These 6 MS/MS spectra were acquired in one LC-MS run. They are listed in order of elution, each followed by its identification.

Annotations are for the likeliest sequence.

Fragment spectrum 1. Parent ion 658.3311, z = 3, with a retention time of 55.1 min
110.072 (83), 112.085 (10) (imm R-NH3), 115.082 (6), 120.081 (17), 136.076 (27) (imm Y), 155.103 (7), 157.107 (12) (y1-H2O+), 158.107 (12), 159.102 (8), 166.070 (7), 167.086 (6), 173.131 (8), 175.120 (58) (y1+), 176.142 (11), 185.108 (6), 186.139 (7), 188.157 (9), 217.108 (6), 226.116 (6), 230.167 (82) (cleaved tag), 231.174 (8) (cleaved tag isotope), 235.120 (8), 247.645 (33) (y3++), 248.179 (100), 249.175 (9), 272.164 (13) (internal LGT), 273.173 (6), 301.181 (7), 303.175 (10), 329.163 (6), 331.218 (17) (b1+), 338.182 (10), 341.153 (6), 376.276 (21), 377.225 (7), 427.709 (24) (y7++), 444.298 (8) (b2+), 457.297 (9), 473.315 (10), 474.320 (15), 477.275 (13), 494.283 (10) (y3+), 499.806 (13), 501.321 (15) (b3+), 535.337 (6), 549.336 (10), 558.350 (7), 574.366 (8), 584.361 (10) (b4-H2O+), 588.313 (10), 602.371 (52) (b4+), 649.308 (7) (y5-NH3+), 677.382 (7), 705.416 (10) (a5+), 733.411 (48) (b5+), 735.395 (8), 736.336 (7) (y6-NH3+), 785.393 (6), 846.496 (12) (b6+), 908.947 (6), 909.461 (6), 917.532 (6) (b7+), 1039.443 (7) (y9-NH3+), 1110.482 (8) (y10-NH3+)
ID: (tmt)-TLGTMIASDTSGDYRR (almost certain, 98%)
Source protein: Annexin (ANXA7, A0A5F5PP70)

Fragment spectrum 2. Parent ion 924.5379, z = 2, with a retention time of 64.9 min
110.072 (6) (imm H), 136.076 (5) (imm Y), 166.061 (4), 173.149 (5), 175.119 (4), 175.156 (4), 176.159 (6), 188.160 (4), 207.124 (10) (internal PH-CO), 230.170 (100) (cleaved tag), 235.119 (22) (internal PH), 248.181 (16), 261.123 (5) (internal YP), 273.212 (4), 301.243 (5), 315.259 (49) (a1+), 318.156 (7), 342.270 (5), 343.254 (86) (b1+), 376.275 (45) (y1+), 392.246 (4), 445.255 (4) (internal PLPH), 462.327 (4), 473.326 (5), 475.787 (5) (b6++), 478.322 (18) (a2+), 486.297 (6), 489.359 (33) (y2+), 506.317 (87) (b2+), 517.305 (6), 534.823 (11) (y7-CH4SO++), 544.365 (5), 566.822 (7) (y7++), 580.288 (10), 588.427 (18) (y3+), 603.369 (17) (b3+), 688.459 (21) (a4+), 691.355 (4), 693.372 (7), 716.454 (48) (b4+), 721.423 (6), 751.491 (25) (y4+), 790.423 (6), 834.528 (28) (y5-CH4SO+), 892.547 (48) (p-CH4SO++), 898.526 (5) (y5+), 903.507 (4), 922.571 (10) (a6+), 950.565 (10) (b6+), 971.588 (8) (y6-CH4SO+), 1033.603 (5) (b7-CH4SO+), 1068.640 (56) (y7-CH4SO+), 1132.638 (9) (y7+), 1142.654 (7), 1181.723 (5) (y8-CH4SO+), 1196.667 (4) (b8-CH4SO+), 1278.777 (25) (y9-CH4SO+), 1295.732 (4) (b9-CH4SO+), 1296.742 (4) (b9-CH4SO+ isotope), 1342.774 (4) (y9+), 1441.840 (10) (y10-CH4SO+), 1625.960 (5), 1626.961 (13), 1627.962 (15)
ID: (tmt)-IYPLPHM(ox)YVIK(tmt) (almost certain, 99%)
Source protein: Succinate dehydrogenase [ubiquinone] iron-sulfur subunit, mitochondrial (SDHB, A0A9L0SBP9)

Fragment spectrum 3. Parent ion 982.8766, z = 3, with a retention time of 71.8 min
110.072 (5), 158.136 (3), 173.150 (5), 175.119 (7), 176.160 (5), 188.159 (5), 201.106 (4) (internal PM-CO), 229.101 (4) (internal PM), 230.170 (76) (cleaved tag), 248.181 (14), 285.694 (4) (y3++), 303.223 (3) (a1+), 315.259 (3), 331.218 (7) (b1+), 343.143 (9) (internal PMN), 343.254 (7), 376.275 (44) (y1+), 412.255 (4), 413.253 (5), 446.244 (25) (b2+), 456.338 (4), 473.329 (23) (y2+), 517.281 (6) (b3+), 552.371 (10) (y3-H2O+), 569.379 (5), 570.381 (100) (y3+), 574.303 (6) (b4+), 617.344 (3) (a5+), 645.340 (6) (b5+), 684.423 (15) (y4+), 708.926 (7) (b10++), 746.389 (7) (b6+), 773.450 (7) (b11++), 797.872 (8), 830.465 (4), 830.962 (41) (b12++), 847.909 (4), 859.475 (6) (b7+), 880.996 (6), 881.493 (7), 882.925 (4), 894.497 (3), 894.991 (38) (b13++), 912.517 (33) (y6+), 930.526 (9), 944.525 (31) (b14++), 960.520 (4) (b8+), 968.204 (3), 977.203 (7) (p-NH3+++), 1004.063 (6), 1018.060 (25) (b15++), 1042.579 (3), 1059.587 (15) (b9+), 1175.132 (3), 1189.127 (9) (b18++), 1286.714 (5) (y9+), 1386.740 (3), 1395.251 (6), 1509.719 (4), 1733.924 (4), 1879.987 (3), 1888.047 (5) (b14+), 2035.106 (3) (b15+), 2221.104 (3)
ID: (tmt)-TDAGATLTVK(tmt)EDQVFPMNPPK(tmt) (almost certain, 99%)

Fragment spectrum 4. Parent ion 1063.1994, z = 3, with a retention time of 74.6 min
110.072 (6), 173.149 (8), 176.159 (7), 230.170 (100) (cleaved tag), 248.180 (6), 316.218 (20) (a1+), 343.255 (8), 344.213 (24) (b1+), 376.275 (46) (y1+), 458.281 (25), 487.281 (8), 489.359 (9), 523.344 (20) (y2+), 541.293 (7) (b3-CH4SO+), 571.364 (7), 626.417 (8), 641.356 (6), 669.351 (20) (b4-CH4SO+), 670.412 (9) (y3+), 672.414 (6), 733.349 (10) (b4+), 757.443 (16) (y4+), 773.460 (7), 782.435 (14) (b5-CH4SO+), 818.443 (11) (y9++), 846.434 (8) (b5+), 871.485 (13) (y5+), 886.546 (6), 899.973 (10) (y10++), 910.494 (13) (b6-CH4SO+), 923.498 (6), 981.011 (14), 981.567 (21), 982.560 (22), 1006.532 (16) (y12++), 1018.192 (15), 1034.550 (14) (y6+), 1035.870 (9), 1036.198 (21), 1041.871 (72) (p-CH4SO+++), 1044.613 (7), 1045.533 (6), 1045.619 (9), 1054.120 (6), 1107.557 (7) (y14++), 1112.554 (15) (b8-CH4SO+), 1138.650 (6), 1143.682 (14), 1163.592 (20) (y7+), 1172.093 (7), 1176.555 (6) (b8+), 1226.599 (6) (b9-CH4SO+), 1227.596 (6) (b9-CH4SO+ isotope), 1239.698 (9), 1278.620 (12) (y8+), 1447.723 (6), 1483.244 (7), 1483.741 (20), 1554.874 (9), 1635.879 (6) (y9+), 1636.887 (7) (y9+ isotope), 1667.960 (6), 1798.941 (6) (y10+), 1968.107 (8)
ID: (tmt)-NM(ox)NQIQSDNVYK(tmt)DEYNSFFK(tmt) (almost certain, 99%)
Source protein: Nebulin (NEB, F6U1P4)

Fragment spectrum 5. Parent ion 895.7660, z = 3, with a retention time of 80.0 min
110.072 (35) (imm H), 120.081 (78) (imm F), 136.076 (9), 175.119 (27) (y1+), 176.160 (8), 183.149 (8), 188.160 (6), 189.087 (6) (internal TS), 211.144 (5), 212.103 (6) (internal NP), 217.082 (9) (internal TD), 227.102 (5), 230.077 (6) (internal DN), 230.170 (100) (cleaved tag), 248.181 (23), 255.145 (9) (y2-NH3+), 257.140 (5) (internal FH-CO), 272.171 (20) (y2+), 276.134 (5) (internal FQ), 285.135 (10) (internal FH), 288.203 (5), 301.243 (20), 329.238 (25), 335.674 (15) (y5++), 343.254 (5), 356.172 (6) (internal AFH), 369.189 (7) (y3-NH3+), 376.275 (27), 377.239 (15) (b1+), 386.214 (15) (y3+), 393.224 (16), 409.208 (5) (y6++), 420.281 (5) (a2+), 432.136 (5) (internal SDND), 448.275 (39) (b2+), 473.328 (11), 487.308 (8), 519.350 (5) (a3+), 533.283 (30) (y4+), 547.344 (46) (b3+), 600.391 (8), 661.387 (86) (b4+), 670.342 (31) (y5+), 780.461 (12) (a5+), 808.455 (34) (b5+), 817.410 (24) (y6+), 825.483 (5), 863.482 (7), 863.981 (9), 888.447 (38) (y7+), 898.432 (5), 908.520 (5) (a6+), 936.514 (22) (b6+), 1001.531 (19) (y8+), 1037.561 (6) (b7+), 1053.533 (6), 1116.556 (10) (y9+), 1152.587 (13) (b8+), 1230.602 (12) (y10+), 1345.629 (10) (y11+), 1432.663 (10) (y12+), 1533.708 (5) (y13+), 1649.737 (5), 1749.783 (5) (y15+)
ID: (tmt)-FAVNFQTDTSDNDIAFHFNPR (almost certain, 99%)
Source protein: Galectin (F6VZR0)

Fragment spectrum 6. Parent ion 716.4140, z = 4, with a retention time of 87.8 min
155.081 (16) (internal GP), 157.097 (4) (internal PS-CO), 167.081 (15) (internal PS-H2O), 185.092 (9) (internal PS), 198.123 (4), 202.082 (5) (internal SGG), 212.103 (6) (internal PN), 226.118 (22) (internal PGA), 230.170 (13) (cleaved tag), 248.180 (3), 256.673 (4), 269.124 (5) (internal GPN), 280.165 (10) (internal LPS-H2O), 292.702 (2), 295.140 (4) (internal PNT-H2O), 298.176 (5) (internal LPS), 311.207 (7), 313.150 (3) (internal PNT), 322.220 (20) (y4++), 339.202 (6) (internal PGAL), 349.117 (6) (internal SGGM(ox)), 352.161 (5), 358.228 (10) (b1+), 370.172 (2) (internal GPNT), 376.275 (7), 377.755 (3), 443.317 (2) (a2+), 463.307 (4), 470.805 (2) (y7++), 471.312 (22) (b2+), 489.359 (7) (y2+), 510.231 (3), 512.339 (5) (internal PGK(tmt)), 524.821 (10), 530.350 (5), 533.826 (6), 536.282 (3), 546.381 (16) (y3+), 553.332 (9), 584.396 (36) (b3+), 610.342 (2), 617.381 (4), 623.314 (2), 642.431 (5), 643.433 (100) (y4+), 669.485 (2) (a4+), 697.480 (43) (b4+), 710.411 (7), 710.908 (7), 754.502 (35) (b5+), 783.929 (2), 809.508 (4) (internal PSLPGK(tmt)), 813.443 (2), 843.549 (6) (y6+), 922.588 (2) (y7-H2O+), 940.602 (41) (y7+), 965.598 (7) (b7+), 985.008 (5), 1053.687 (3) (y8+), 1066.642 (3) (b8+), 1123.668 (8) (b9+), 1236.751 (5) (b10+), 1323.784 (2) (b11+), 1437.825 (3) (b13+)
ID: (tmt)-QILLGPNTGLSGGM(ox)PGALPSLPGK(tmt)L (almost certain, 99%)

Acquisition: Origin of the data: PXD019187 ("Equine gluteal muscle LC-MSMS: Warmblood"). Source species: Equus caballus. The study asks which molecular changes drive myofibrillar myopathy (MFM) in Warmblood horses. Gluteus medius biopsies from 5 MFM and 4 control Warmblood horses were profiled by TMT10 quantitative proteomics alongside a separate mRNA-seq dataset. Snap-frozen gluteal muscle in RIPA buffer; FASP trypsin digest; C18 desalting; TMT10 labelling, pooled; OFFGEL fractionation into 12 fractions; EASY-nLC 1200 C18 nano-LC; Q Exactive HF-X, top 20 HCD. The sample: strain: Warmblood; material: gluteus medius muscle; mixed groups: myofibrillar myopathy and control horses in one TMT10 set; extract: RIPA buffer protein extract, tryptic peptides. Cleavage enzyme: trypsin.